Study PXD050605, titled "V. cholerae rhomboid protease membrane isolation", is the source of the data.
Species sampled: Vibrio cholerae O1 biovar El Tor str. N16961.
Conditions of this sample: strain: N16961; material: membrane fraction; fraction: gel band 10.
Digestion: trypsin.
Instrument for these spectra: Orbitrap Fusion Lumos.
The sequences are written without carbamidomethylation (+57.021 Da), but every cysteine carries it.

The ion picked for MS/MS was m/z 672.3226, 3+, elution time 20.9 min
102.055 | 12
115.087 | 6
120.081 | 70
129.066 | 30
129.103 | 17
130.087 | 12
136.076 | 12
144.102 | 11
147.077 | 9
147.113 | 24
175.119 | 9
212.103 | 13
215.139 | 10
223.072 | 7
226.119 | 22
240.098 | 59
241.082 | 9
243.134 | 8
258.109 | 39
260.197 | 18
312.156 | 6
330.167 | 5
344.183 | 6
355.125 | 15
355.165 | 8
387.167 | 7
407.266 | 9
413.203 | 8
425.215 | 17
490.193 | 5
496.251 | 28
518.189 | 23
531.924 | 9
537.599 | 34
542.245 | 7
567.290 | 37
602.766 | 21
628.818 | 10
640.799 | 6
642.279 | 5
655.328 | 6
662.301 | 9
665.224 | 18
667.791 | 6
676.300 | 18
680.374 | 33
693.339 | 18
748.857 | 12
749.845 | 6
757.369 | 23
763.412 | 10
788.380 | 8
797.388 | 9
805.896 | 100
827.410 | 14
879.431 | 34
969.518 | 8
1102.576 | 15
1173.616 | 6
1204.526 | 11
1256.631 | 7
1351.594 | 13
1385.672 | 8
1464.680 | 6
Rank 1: EQFPQETADRYNEFLK [0.99]
Molecular formula: C90H131N23O30; Calculated monoisotopic mass: 2013.9432 Da; Precursor error: +1.4 ppm; Share of listed intensity explained: 55%; Bond coverage: 9 of 15; Protein: Serine/threonine kinase YeaG (VC_1872, Q9KQX5); Organism: Vibrio cholerae
Peak identities:
y1 147.113
y2 260.197
y3 407.266
y7 969.518
y10 1256.631
y10^2 628.818
y11 1385.672
y11^2 693.339
y12^2 757.369
y13^2 805.896
y13^3 537.599
y14^2 879.431
b2 258.109
y1-H2O 129.103
y1-NH3 130.087
y12-NH3^2 748.857
y13-NH3^2 797.388
b2-H2O 240.098
b2-NH3 241.082
b3-H2O 387.167
a1 102.055
internal PQ 226.119
internal PQE 355.165
internal PQETAD 642.279
imm(F) 120.081
imm(Y) 136.076